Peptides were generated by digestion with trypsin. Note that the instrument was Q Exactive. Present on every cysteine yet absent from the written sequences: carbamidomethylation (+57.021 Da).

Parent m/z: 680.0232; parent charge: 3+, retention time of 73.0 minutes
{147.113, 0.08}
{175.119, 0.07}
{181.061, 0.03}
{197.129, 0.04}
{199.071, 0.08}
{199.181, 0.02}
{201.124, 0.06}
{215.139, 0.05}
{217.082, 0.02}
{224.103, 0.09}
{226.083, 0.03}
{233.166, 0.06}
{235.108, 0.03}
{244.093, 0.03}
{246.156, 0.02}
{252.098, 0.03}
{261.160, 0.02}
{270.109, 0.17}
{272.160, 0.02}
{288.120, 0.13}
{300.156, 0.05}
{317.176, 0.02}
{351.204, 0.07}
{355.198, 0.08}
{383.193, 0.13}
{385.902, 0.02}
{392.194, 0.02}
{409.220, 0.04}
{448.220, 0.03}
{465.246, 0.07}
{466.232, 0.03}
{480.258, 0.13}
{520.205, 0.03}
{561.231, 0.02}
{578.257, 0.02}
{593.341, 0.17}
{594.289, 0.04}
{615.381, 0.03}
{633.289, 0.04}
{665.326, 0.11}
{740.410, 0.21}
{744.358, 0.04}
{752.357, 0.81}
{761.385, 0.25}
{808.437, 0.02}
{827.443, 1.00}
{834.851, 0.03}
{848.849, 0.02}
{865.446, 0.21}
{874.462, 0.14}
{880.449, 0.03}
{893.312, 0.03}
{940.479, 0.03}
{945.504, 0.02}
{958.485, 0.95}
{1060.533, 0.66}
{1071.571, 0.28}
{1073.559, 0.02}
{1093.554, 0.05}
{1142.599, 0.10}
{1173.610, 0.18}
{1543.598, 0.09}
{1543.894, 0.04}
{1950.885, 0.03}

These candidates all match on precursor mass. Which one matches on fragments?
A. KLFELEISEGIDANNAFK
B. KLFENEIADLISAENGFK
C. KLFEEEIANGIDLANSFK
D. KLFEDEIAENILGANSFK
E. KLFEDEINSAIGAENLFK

The answer is KLFENEIADLISAENGFK, option B. Looking at matched b and y ions, we get 1 for A, 13 for B, 1 for C, 1 for D and 2 for E.

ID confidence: confident
Peaks accounted for: y1 147.113, internal-SAE-H2O 270.109, internal-ISA 272.160, internal-SAE 288.120, internal-IAD 300.156, y3 351.204, y4-NH3 448.220, y4 465.246, internal-FENE 520.205, y5 594.289, y6 665.326, b6-NH3 744.358, y7 752.357, b6 761.385, y8 865.446, b7 874.462, b8 945.504, b9 1060.533, y10 1093.554, b10 1173.610